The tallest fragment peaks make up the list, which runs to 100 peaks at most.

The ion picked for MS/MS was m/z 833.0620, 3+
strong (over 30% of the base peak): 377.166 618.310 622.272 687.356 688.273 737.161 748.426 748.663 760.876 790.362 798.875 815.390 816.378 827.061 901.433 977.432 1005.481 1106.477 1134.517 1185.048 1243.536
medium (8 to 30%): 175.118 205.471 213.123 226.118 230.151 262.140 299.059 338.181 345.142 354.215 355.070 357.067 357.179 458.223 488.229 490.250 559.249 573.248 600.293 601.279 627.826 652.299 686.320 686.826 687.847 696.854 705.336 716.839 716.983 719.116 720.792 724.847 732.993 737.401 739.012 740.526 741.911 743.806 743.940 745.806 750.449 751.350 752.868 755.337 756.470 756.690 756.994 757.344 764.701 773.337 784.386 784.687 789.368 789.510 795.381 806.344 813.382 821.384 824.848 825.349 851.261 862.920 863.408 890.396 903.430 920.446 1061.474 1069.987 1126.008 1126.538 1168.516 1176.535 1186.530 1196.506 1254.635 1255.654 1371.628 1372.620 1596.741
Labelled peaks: y8 = 977.432; y9 = 1106.477; y10 = 1243.536; p-H2O+++ = 827.061; y13++ = 798.875; y13-NH3++ = 790.362; y20++ = 1185.048; y10++ = 622.272; b13++ = 760.876; b8 = 901.433; y17++ = 1005.481; y19++ = 1134.517; b12-H2O++ = 687.356; y13 = 1596.741; b11++ = 627.826; b12-NH3++ = 687.847; y7 = 890.396; b11 = 1254.635; b7 = 773.337; b10 = 1126.538; y18++ = 1069.987; y1 = 175.118; y20-NH3++ = 1176.535; y14++ = 862.920; y18-NH3++ = 1061.474; int PQ = 226.118; y11++ isotope = 686.826; b14-H2O++ = 795.381; y11 isotope = 1372.620; b4 = 488.229; b2-NH3 = 213.123; y11 = 1371.628; b2 = 230.151; y2 = 338.181; int KPQ = 354.215; b7-H2O = 755.337; y19-NH3++ = 1126.008; y11++ = 686.320
Interpretation: KTEEGNNKPQKHESTSSYNYR (confidence 0.99)
Formula: C104H161N33O39; Calculated mass: 2496.1629 Da; Precursor mass error: +0.5 ppm; Explained intensity: 51%; Bond coverage: 13 of 20; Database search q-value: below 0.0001; From protein: Inositol 1,4,5-trisphosphate-gated calcium channel ITPR1 (ITPR1, Q14643); Location: 1164-1184; Protein's organism: Homo sapiens; Observed mass: 2496.164 Da; Stretches of unproven order: G5-N7, P9-Q10, T15-N19

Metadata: Sampled organism(s): Homo sapiens. Proteins were proteolysed with trypsin. These are HCD spectra acquired on Q Exactive HF.